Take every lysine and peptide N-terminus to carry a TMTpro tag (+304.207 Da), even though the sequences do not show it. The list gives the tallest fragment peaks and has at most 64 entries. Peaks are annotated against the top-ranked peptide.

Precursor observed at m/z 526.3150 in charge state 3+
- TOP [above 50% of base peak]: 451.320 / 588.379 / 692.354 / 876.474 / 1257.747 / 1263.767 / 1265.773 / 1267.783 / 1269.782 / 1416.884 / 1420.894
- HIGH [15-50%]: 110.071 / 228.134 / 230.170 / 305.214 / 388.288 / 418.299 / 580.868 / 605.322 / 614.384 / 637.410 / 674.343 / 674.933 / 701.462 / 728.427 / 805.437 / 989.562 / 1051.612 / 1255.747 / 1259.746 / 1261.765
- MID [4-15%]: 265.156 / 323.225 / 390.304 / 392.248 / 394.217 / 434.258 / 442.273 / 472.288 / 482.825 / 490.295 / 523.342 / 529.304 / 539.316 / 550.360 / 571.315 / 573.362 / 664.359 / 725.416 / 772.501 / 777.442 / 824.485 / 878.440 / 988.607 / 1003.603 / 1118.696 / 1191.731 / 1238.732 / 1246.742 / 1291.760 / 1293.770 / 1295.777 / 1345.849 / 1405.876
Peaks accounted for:
mz,ion
451.320,y1 +K
588.379,y2 +H
701.462,y3 +L
772.501,y4 +A
490.295,b2 +GQ
605.322,b3 +N[Deamidated]
692.354,b4 +S
805.437,b5 +L
876.474,b6 +A
989.562,b7 +L
472.288,b2-H2O
674.343,b4-H2O
664.359,a4
777.442,a5
110.071,imm. H
305.214,intact tag
Proposed peptides:
- GQN[Deamidated]SLALHK [98%]
Mods: deamidation on N3
Monoisotopic mass: 1575.9230 Da
Mass error: +0.1 ppm
Intensity explained: 32%
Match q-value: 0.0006
From protein: Ras-related protein Ral-A (Rala, P63321)
Residues: 8-16
Species: Mus musculus
Stretches of unproven order: G1-Q2

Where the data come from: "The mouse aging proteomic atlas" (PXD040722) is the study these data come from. Sampled organism(s): Mus musculus. For digestion, trypsin was used. Run on Orbitrap Fusion Lumos.